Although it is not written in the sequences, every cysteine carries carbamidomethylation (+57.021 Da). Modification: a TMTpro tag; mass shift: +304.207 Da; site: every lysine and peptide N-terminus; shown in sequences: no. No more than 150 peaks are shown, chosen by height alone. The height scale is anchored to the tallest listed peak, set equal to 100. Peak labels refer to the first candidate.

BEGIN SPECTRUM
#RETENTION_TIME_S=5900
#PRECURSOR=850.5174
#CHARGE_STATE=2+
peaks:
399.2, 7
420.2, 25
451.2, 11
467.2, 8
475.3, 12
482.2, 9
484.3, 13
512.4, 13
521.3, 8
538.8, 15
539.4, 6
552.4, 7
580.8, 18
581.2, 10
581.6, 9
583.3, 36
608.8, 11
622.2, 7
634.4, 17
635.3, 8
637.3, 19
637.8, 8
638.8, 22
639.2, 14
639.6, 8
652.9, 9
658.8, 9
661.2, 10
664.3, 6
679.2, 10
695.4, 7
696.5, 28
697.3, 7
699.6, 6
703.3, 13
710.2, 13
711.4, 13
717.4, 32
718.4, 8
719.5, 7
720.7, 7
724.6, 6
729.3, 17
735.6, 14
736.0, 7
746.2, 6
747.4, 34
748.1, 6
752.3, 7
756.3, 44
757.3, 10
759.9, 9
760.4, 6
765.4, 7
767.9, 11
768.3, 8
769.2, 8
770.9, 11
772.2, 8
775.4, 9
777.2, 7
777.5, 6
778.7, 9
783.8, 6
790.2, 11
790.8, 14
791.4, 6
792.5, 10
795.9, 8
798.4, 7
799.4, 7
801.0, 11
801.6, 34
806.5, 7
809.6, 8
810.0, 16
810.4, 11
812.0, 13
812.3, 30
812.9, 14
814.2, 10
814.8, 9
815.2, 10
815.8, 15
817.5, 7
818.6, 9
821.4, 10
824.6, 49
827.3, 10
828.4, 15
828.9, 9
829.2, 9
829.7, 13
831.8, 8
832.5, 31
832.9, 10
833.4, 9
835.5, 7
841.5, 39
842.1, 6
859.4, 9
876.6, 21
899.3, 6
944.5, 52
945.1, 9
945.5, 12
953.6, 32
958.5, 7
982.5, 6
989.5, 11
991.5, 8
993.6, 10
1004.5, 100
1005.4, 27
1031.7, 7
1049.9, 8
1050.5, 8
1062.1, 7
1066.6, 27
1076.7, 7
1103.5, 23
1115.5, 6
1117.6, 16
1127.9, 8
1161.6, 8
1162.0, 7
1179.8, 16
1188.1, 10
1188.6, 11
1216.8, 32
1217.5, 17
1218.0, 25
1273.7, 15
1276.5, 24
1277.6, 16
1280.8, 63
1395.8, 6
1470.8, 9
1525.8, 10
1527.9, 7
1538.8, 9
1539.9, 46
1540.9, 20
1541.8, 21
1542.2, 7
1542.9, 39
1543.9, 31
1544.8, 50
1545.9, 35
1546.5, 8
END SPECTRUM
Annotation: 420.2 = b1; 467.2 = y4-NH3; 484.3 = y4; 521.3 = b2; 634.4 = b3; 635.3 = b3 iso1; 711.4 = y6; 747.4 = b4; 806.5 = y7-H2O; 824.6 = y7; 841.5 = parent-H2O 2+; 876.6 = b5; 953.6 = y8; 989.5 = b6; 1066.6 = y9; 1179.8 = y10; 1216.8 = b8; 1280.8 = y11
Likeliest peptide: DTLIELNLPLVR
Conf.: secure
Modifications: only the fixed ones | Monoisotopic mass: 1699.0205 Da | Explained intensity: 19% | Neutral mass: 1699.020 Da | Order taken from the database: N7-L8, P9-R12

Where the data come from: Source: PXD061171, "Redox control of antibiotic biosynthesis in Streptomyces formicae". Sample organism: Streptomyces formicae. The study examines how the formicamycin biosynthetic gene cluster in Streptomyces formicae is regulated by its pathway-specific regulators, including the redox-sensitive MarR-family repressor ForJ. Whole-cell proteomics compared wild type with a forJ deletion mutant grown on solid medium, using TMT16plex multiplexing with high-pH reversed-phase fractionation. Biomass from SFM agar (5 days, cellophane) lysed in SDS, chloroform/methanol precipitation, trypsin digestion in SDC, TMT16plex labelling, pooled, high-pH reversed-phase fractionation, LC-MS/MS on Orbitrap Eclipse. Experimental condition: material: whole-cell biomass; medium: SFM agar; time: 5 days growth. Protein digestion was performed with trypsin. Instrument = Orbitrap Eclipse; fragmentation = CID. Fragment tolerance: 0.5 m/z.